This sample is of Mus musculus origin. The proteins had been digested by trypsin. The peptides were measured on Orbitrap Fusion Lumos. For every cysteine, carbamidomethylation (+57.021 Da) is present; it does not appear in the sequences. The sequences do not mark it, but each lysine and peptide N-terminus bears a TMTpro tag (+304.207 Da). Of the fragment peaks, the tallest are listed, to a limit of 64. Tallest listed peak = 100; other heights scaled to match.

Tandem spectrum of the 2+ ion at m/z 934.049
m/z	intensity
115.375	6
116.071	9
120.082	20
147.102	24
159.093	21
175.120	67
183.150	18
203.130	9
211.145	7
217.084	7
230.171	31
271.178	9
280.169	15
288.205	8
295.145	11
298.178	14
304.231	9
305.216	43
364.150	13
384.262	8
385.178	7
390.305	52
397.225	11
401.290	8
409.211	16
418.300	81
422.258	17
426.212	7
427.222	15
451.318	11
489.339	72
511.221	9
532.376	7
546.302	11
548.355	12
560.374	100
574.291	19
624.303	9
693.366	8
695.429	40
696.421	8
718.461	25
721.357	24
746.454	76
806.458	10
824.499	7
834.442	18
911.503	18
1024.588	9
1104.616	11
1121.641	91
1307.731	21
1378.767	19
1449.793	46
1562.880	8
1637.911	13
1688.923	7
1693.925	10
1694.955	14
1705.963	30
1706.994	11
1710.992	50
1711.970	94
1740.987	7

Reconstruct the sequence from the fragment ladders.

For precursor m/z 934.049 and charge 2+: neutral mass 1866.083 Da.

From a start of water plus a proton (19.018), the y ions read from the C-terminal end:
y1 175.120: +156.102 = R
y2 288.205: +113.085 = L/I
y3 401.290: +113.085 = L/I
y4 548.355: +147.065 = F
y5 695.429: +147.074 = F
y7 911.503: +216.074 = a gap consistent with D + T, or E + S
y8 1024.588: +113.085 = L/I
y9 1121.641: +97.053 = P
y10 1307.731: +186.090 = W
y11 1378.767: +71.036 = A
y12 1449.793: +71.026 = A
From the final y ion to the whole peptide (MH+): 417.30 = L/I with the terminal +304.21

Start at 1.007 (a proton) and follow the b series from the N-terminus:
b1 418.300: +417.293 = L/I with the terminal +304.21
b2 489.339: +71.039 = A
b3 560.374: +71.035 = A
b4 746.454: +186.080 = W

So far the sequence reads LAAWPL<216.074>FFLLR, with masses in place of the unread parts. Any L could be I.

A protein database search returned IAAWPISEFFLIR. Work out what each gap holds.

The gap of 216.074 is SE, calculated 216.075.
Total: 1866.073 Da calculated, 1866.083 Da from the precursor.

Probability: 99%
Labelled peaks:
120.082 immonium F
159.093 immonium W
175.120 y1+
183.150 internal-PI-CO
211.145 internal-PI
217.084 internal-SE
271.178 y2-NH3+
280.169 internal-PIS-H2O
288.205 y2+
295.145 internal-FF
298.178 internal-PIS
305.216 cleaved tag
364.150 internal-SEF
384.262 y3-NH3+
390.305 a1+
397.225 internal-WPI
401.290 y3+
418.300 b1+
427.222 internal-PISE
489.339 b2+
511.221 internal-SEFF
532.376 a3+
548.355 y4+
560.374 b3+
574.291 internal-PISEF
695.429 y5+
718.461 a4+
721.357 internal-PISEFF
746.454 b4+
806.458 y6-H2O+
911.503 y7+
1024.588 y8+
1104.616 y9-NH3+
1121.641 y9+
1307.731 y10+
1378.767 y11+
1449.793 y12+